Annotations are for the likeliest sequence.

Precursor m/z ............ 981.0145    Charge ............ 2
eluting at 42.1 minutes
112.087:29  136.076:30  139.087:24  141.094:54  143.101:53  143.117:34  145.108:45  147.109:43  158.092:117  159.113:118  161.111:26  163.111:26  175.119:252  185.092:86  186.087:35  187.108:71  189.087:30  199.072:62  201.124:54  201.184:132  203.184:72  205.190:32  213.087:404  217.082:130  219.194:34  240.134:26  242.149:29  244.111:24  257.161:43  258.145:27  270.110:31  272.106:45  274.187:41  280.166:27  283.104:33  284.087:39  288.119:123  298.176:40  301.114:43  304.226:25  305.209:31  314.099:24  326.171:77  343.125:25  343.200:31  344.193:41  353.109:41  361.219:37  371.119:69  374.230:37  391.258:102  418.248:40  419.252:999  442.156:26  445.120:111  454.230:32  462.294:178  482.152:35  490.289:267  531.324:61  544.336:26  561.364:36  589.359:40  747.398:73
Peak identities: [(175.12, "y(1)"), (274.19, "y(2)"), (361.22, "y(3)"), (531.32, "y(5)"), (747.40, "y(7)"), (419.25, "b(1)"), (490.29, "b(2)"), (589.36, "b(3)"), (158.09, "y(1)-NH3"), (257.16, "y(2)-NH3"), (344.19, "y(3)-NH3"), (391.26, "a(1)"), (462.29, "a(2)"), (561.36, "a(3)"), (159.11, "internal VS-CO"), (185.09, "internal PD-CO"), (186.09, "internal QG"), (187.11, "internal VS"), (189.09, "internal SE-CO"), (199.07, "internal SE-H2O"), (213.09, "internal PD"), (217.08, "internal SE"), (240.13, "internal AVS-H2O"), (242.15, "internal IQ"), (258.15, "internal AVS"), (270.11, "internal SEA-H2O"), (288.12, "internal SEA"), (301.11, "internal QGD"), (326.17, "internal PDI"), (454.23, "internal PDIQ"), (112.09, "immonium R-NH3"), (305.21, "whole tag")]
Candidates, best first: {"(itraq8)-NAVPDIQGDSEAVSVR": "99%"}
Monoisotopic mass: 1960.0168 Da
Precursor error: -1.2 ppm
Backbone bonds with an ion: 8 of 15
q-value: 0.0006
From protein: cAMP-dependent protein kinase inhibitor gamma (Pkig, F7F4X2)
Position in protein: 145-160
Measured neutral mass: 1960.014 Da

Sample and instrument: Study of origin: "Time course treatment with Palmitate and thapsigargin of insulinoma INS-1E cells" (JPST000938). Biological source: Rattus rattus. Sample conditions: material: INS-1E insulinoma cells; strain: INS-1E. Proteins were subjected to digestion with trypsin. Instrument used: LTQ Orbitrap Velos. Fragmentation used: HCD.